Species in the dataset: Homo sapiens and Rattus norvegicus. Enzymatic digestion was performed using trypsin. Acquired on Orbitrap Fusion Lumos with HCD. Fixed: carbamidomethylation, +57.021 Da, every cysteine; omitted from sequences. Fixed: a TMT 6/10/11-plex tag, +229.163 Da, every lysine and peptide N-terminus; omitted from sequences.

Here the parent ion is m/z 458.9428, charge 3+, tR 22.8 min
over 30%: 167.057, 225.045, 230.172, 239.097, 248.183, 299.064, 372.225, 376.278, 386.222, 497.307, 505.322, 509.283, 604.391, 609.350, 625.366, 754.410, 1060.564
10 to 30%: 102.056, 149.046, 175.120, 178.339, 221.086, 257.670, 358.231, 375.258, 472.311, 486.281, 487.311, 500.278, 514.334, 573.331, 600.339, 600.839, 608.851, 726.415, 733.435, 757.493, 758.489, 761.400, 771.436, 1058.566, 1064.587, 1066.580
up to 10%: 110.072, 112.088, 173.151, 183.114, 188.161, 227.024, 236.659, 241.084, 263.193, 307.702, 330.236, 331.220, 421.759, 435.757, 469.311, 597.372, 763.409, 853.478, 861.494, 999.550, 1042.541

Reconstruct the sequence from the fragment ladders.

Neutral precursor mass: 1373.807 Da, from m/z 458.9428 at charge 3+.

The y ladder begins at 19.018 (water plus a proton) and is read from the C-terminus:
y1 376.278: +357.260 = K(+229.16)
y2 505.322: +129.044 = E
y3 604.391: +99.069 = V
y4 733.435: +129.044 = E
y5 861.494: +128.059 = Q
MH+ exceeds the last y ion by 513.32, corresponding to a gap that may be Q + R, after taking off the terminal +229.16 (this step gives no order)

Stepping through the b ions from the N-terminus, beginning from a proton (1.007):
b1 358.231: +357.224 = Q with the terminal +229.16
b2 514.334: +156.103 = R
b4 771.436: +257.102 = a gap that may be A + W, or C(+57.02) + P, or E + Q (this step gives no order)
b6 999.550: +228.114 = a gap that may be D + L/I, or E + V (this step gives no order)
Final b -> MH+ less water: 357.25 = K(+229.16)

Match = QRQEVEK, mass (calc.) = 1373.803 Da.

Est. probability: 99%
Assigned peaks: 102.056 (imm. E) | 112.088 (imm. R-NH3) | 230.172 (tag ion) | 257.670 (b2²⁺) | 330.236 (a1) | 358.231 (b1) | 376.278 (y1) | 386.222 (b4²⁺) | 435.757 (b5²⁺) | 487.311 (y2-H2O) | 497.307 (b2-NH3) | 500.278 (b6²⁺) | 505.322 (y2) | 514.334 (b2) | 604.391 (y3) | 625.366 (b3-NH3) | 733.435 (y4) | 754.410 (b4-NH3) | 771.436 (b4) | 853.478 (b5-NH3) | 861.494 (y5) | 999.550 (b6)